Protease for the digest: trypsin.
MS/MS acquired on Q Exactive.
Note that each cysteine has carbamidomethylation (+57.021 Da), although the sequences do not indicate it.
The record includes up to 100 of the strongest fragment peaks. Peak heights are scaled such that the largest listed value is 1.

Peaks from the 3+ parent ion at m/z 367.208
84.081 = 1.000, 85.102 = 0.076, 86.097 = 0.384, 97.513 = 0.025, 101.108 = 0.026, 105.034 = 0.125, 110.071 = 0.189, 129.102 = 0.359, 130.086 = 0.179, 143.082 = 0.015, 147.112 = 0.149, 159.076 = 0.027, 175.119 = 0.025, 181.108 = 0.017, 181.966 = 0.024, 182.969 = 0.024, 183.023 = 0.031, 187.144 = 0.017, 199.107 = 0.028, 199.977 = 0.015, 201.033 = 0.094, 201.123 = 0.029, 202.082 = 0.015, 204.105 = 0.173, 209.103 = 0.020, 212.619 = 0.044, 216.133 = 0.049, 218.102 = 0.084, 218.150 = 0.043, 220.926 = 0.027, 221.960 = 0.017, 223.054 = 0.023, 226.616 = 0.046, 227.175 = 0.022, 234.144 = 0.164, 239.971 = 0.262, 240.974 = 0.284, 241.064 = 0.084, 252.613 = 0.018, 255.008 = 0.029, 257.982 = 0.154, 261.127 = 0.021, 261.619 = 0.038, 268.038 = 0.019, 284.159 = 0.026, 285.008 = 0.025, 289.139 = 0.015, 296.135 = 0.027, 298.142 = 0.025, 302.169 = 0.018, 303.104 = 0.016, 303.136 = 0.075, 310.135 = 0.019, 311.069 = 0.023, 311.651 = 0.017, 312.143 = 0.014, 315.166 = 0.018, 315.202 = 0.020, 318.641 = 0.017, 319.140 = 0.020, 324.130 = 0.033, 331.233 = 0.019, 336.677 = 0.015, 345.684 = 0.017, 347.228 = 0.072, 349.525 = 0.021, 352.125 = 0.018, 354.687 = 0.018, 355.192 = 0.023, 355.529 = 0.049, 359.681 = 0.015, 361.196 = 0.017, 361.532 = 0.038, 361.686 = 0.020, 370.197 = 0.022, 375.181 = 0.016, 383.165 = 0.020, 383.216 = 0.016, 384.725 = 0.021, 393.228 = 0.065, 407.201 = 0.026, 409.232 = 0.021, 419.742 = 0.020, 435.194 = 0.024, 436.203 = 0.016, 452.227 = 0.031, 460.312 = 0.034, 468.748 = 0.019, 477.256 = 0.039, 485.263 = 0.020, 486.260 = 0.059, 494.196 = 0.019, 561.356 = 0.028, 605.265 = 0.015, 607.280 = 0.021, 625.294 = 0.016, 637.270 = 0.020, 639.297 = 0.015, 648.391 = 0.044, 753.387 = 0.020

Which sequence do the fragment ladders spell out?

Charge 3+ and m/z 367.208 put the neutral mass of the precursor at 1098.602 Da.

y ions: C-terminus first, starting mass water plus a proton (19.018):
y1 147.112: +128.094 = K
y2 234.144: +87.032 = S
y3 347.228: +113.084 = L/I
y4 460.312: +113.084 = L/I
y5 561.356: +101.044 = T
y6 648.391: +87.035 = S
Interval from the last y ion to the full peptide (MH+): 451.22 = a stretch of undetermined residues

Reading the b ions from the N-terminus, with a proton (1.007) as the start:
b 315.166: +314.159 = possibly K + W (order not shown)
b 452.227: +137.061 = H
b 753.387: +301.160 = a stretch of undetermined residues
Last b -> MH+ - H2O (whole peptide): 328.21 = a stretch of undetermined residues

Putting the steps together: [gap 314.159]HSTLLSK. This is not a full sequence. L is written for L/I.

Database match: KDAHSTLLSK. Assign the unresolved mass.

Gap 314.159 -> KDA (314.159)
The peptide's calculated mass is 1098.603 Da.

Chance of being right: 0.99
Annotated peaks: imm. K-NH3 = 84.08, imm. L/I = 86.10, y1-H2O+ = 129.10, imm. H = 110.07, y1-NH3+ = 130.09, y2+ = 234.14, y1+ = 147.11, b4-NH3++ = 218.10, y3+ = 347.23, y7++ = 393.23, y9++ = 486.26, a2+ = 216.13, b4++ = 226.62, y6+ = 648.39, b9++ = 477.26, prec-NH3+++ = 361.53, b5-NH3++ = 261.62, y4+ = 460.31, internal DAH = 324.13, b4+ = 452.23, y5+ = 561.36, internal AHS = 296.14, internal STL-H2O = 284.16, a1+ = 101.11, b3-NH3+ = 298.14, b4-NH3+ = 435.19, b5-H2O++ = 261.13, b7+ = 753.39, y8-H2O++ = 419.74, b3+ = 315.17, internal STL = 302.17, b6-H2O++ = 311.65, b6-NH3++ = 312.14